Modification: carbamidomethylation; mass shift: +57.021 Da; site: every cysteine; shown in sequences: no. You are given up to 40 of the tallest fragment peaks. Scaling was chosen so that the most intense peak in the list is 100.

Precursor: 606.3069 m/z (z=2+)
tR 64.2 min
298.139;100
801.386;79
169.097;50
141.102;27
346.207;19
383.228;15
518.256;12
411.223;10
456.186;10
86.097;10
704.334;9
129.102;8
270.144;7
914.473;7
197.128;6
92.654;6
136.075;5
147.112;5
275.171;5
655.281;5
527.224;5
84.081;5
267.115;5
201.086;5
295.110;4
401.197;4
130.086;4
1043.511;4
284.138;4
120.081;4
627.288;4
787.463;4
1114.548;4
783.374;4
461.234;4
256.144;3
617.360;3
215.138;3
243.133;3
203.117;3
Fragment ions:
| m/z | ion |
|---|---|
| 84.081 | imm K-NH3 |
| 86.097 | imm L/I |
| 129.102 | y1-H2O |
| 130.086 | y1-NH3 |
| 141.102 | a2 |
| 147.112 | y1 |
| 169.097 | b2 |
| 201.086 | internal AE |
| 215.138 | internal EI-CO |
| 243.133 | internal EI |
| 256.144 | internal PW-CO |
| 270.144 | a3 |
| 275.171 | y3 |
| 284.138 | internal PW |
| 298.139 | b3 |
| 346.207 | y4 |
| 383.228 | a4 |
| 401.197 | y8²⁺ |
| 411.223 | b4 |
| 456.186 | internal PWGD |
| 461.234 | y5 |
| 518.256 | y6 |
| 527.224 | internal PWGDA |
| 704.334 | y7 |
| 783.374 | y8-H2O |
| 801.386 | y8 |
| 914.473 | y9 |
| 1043.511 | y10 |
| 1114.548 | y11 |
Peptide call: PAEIPWGDAGAK, high, 90%
PTMs: none
Formula: C55H82N14O17
Mass error: +0.8 ppm
Bonds covered: 10 of 11
Observed mass: 1210.599 Da
Order not fixed by the main ion series: G10-A11

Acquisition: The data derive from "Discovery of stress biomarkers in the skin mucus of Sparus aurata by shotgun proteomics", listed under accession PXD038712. The sample under study is from Sparus aurata. Proteins were proteolysed with trypsin. Instrument = Q Exactive.